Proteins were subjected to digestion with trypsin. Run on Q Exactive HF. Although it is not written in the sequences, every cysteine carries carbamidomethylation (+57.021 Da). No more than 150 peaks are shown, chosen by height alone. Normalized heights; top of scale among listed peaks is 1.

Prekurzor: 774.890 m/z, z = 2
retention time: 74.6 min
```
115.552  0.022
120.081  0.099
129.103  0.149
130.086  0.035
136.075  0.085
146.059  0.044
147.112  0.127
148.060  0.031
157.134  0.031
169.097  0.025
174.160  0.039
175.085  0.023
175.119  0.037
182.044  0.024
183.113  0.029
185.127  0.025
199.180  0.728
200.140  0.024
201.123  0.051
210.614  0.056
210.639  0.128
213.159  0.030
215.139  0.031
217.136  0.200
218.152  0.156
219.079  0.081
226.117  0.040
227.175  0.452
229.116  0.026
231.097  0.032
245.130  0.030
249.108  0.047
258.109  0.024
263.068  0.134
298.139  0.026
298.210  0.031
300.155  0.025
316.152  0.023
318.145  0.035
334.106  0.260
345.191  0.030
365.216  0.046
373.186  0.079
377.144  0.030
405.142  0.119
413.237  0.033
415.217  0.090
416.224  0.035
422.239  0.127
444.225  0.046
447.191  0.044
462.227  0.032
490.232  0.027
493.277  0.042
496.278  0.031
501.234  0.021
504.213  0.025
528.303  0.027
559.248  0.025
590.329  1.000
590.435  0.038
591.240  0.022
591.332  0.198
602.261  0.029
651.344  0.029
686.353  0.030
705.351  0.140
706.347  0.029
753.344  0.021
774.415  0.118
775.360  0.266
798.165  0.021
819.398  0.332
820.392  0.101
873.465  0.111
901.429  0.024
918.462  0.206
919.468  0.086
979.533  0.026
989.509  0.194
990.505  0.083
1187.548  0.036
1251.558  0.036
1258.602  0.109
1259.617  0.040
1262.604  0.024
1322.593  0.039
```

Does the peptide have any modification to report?
Yes, this peptide has oxidation on M5.

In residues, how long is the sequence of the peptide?
15 amino acid residues.

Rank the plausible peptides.
#1 ILADM[Oxidation]AVNDPAGFAK [secure]

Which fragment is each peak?
147.112 -> y1+, 218.152 -> y2+, 365.216 -> y3+, 422.239 -> y4+, 493.277 -> y5+, 590.329 -> y6+, 705.351 -> y7+, 819.398 -> y8+, 918.462 -> y9+, 989.509 -> y10+, 1251.558 -> y12+, 1322.593 -> y13+, 227.175 -> b2+, 298.210 -> b3+, 413.237 -> b4+, 129.103 -> y1-H2O+, 130.086 -> y1-NH3+, 200.140 -> y2-H2O+, 201.123 -> y2-NH3+, 901.429 -> y9-NH3+, 1258.602 -> y13-CH4SO+, 496.278 -> b5-CH4SO+, 199.180 -> a2+, 157.134 -> int LA-CO, 169.097 -> int PA, 185.127 -> int LA, 219.079 -> int M[Oxidation]A, 226.117 -> int PAG, 263.068 -> int DM[Oxidation], 300.155 -> int LAD, 318.145 -> int M[Oxidation]AV, 334.106 -> int ADM[Oxidation], 373.186 -> int PAGF, 405.142 -> int ADM[Oxidation]A, 444.225 -> int PAGFA, 447.191 -> int LADM[Oxidation], 120.081 -> immonium F, 591.332 -> y6+ 13C, 919.468 -> y9+ 13C, 990.505 -> y10+ 13C

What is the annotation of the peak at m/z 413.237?
mz=413.237; ion=b4+; description=the first 4 residues (ILAD), charge 1+